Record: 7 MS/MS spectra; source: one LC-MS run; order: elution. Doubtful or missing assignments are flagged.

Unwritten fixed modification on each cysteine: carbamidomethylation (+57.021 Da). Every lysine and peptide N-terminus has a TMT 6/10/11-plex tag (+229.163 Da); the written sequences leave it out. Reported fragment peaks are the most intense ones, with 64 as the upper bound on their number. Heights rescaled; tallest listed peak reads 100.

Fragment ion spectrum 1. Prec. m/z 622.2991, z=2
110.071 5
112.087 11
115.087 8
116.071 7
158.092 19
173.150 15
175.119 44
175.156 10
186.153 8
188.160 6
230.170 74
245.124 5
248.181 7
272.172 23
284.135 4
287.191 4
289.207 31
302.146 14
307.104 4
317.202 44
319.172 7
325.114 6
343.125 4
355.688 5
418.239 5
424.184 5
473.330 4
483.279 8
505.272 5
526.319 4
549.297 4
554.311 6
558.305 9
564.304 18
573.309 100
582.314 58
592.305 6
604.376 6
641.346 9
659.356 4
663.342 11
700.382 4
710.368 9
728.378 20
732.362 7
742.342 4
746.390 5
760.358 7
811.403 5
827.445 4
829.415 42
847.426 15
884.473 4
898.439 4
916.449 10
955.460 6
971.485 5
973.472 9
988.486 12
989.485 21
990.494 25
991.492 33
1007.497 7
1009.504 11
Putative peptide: SPS[+79.9663]ASSVGSR, 95%
Precursor error: +2.3 ppm | Share of listed intensity explained: 53% | Neutral mass: 1242.584 Da
Ions assigned: 175.12: y1, 319.17: y3, 418.24: y4, 505.27: y5, 592.31: y6, 663.34: y7, 317.20: b1, 158.09: y1-NH3, 245.12: y2-NH3, 302.15: y3-NH3, 732.36: y8-H3PO4, 829.42: y9-H3PO4, 483.28: b3-H3PO4, 554.31: b4-H3PO4, 641.35: b5-H3PO4, 728.38: b6-H3PO4, 827.45: b7-H3PO4, 884.47: b8-H3PO4, 289.21: a1, 573.31: precursor-H3PO4²⁺, 112.09: immonium R-NH3, 230.17: whole tag

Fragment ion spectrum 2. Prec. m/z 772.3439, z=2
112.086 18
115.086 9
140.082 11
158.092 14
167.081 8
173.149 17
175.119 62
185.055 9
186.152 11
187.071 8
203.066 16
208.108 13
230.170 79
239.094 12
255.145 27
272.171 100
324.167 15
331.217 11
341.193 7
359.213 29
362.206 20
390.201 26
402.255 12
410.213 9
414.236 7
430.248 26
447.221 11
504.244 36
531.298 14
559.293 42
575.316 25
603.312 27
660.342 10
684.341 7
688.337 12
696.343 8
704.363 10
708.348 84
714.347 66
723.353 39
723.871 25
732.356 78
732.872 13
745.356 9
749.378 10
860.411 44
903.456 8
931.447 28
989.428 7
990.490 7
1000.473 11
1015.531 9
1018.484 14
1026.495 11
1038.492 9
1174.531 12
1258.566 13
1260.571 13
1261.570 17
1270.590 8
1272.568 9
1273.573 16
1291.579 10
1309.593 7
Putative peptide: CGGVEQASSS[+79.9663]PR, 98%
Precursor error: +2.1 ppm | Share of listed intensity explained: 57% | Neutral mass: 1542.673 Da
Ions assigned: 175.12: y1, 272.17: y2, 390.20: b1, 447.22: b2, 504.24: b3, 603.31: b4, 732.36: b5, 860.41: b6, 931.45: b7, 1018.48: b8, 158.09: y1-NH3, 255.15: y2-NH3, 341.19: y3-H3PO4, 714.35: b5-H2O, 1000.47: b8-H2O, 1174.53: b10-H3PO4, 362.21: a1, 575.32: a4, 704.36: a5, 903.46: a7, 990.49: a8, 723.35: precursor-H3PO4²⁺, 112.09: immonium R-NH3, 230.17: whole tag

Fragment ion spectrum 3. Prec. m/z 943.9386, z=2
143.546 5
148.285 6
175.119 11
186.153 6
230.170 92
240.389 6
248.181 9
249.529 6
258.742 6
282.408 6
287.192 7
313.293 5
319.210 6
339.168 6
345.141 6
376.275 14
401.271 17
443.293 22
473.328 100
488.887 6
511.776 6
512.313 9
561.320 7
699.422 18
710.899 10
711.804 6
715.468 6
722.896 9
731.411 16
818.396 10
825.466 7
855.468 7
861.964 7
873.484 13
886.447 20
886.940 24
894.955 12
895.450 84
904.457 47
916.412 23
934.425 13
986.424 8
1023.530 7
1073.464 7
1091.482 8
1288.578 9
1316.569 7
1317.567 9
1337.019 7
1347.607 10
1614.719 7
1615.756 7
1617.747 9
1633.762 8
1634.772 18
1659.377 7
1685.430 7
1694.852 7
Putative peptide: GRS[+79.9663]ECDSSPEPK, 60%; alternatively GRSECDSS[+79.9663]PEPK, 25%; alternatively GRSECDS[+79.9663]SPEPK, 10%
Same sequence; the site is what is uncertain.
Neutral mass: 1885.863 Da
Ions assigned (best match): 376.28: y1, 473.33: y2, 699.42: y4, 873.48: y6, 287.19: b1, 443.29: b2, 512.31: b3-H3PO4, 916.41: b6-H3PO4, 1316.57: b10-H3PO4, 894.96: precursor-H3PO4²⁺, 230.17: whole tag, 1317.57: b10-H3PO4 iso1

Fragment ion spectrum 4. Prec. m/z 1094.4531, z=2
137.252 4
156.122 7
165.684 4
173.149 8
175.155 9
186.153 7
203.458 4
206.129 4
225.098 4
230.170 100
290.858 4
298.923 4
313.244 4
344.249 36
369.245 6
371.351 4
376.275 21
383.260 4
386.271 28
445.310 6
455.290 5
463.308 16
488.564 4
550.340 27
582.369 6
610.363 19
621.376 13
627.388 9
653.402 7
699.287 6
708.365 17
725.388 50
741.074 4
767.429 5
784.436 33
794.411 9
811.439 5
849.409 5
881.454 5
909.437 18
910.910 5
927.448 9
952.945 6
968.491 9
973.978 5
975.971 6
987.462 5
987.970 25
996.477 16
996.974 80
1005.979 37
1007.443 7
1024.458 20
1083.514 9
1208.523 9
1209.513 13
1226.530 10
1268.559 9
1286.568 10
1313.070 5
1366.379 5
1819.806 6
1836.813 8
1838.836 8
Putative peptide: RSHDS[+79.9663]DDS[+79.9663]DYASSK, 99%
Precursor error: -0.4 ppm | Share of listed intensity explained: 48% | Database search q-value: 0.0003 | Neutral mass: 2186.892 Da
Ions assigned: 376.28: y1, 463.31: y2, 550.34: y3, 621.38: y4, 784.44: y5, 386.27: b1, 610.36: b3, 725.39: b4, 881.45: y6-H2O, 968.49: y7-H3PO4, 1083.51: y8-H3PO4, 455.29: b2-H2O, 708.37: b4-NH3, 794.41: b5-H3PO4, 909.44: b6-H3PO4, 1024.46: b7-H3PO4, 445.31: a2, 582.37: a3, 230.17: whole tag

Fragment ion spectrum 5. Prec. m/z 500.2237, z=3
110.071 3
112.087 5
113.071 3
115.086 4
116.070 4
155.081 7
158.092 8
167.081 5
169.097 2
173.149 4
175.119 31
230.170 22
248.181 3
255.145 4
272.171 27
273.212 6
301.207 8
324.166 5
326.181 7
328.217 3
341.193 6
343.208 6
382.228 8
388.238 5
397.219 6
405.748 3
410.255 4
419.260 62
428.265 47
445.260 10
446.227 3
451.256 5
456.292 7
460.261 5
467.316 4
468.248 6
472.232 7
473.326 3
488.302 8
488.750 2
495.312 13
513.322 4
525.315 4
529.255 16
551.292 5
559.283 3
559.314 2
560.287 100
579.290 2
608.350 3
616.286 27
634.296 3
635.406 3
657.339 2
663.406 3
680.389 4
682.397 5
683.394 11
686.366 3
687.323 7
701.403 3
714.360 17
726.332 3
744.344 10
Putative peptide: ASGDPGASGMS[+79.9663]PR, 99%
Precursor error: +0.4 ppm | Share of listed intensity explained: 53% | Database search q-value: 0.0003 | Neutral mass: 1497.649 Da
Ions assigned: 175.12: y1, 272.17: y2, 301.21: b1, 388.24: b2, 445.26: b3, 560.29: b4, 657.34: b5, 714.36: b6, 158.09: y1-NH3, 255.15: y2-NH3, 341.19: y3-H3PO4, 472.23: y4-H3PO4, 529.26: y5-H3PO4, 616.29: y6-H3PO4, 687.32: y7-H3PO4, 744.34: y8-H3PO4, 273.21: a1, 686.37: a6, 155.08: int PG, 112.09: immonium R-NH3, 230.17: whole tag

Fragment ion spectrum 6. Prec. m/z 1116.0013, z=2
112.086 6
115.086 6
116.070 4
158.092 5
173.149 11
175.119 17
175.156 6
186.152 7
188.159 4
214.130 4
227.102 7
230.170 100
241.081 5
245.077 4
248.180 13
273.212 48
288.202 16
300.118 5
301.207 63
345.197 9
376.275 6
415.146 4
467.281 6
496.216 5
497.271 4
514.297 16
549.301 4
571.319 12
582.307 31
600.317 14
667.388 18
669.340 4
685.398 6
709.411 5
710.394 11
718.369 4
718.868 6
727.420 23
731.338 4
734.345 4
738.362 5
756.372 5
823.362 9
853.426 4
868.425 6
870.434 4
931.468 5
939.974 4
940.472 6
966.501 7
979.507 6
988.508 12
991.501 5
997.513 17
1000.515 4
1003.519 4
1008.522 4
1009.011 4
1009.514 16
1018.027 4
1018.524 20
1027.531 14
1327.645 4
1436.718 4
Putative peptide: APSDSSLGT[+79.9663]PS[+79.9663]DGRPELR, 25%; alternatively APSDS[+79.9663]SLGT[+79.9663]PSDGRPELR, 25%; alternatively APSDSS[+79.9663]LGT[+79.9663]PSDGRPELR, 15%; alternatively APSDS[+79.9663]SLGTPS[+79.9663]DGRPELR, 10%; alternatively other, 25%
Same sequence; the site is what is uncertain.
Neutral mass: 2229.988 Da
Ions assigned (best match): 175.12: y1, 288.20: y2, 514.30: y4, 727.42: y6, 301.21: b1, 600.32: b4, 158.09: y1-NH3, 497.27: y4-NH3, 709.41: y6-H2O, 710.39: y6-NH3, 1008.52: y9-H3PO4, 467.28: b3-H2O, 582.31: b4-H2O, 669.34: b5-H2O, 756.37: b6-H2O, 1027.53: b9-H3PO4, 273.21: a1, 214.13: int GR, 227.10: int PE, 300.12: int PSD, 112.09: immonium R-NH3, 230.17: whole tag

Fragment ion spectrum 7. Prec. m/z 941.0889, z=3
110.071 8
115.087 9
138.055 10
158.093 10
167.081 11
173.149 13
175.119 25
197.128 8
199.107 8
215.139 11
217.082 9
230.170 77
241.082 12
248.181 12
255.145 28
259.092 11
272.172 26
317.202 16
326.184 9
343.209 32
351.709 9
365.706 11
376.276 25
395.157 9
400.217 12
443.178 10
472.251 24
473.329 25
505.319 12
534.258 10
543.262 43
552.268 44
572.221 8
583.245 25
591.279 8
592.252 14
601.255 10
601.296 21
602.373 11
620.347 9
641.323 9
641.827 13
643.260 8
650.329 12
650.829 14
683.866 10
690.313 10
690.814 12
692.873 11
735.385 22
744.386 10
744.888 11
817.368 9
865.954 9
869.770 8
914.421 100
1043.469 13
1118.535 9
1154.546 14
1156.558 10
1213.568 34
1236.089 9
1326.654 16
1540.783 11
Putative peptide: SS[+79.9663]STRSGGGDLT[+79.9663]LGLEPSEEEAPR, 20%; alternatively SSS[+79.9663]TRSGGGDLT[+79.9663]LGLEPSEEEAPR, 20%; alternatively SS[+79.9663]STRS[+79.9663]GGGDLTLGLEPSEEEAPR, 15%; alternatively SSST[+79.9663]RSGGGDLT[+79.9663]LGLEPSEEEAPR, 15%; alternatively other, 30%
Same sequence; the site is what is uncertain.
Neutral mass: 2820.245 Da
Ions assigned (best match): 175.12: y1, 272.17: y2, 343.21: y3, 472.25: y4, 601.30: y5, 817.37: y7, 914.42: y8, 1043.47: y9, 1156.56: y10, 1213.57: y11, 1326.65: y12, 317.20: b1, 601.26: b10²⁺, 158.09: y1-NH3, 255.15: y2-NH3, 326.18: y3-NH3, 365.71: b5-H3PO4²⁺, 552.27: b10-H3PO4²⁺, 592.25: b10-H2O²⁺, 217.08: int SE, 241.08: int EE-H2O, 259.09: int EE, 443.18: int EPSE, 572.22: int PSEEE, 643.26: int PSEEEA, 230.17: whole tag

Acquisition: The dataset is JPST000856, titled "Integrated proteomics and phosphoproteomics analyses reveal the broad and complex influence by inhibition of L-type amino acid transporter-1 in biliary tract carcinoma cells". This one is from Homo sapiens. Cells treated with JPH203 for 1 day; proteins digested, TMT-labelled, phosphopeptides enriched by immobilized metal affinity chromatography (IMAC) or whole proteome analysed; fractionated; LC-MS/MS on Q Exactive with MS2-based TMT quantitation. Conditions of this sample: strain: KKU-055; material: biliary tract cancer cells; extract: IMAC phosphopeptide enrichment. The digesting enzyme was trypsin. The instrument in this experiment was Q Exactive.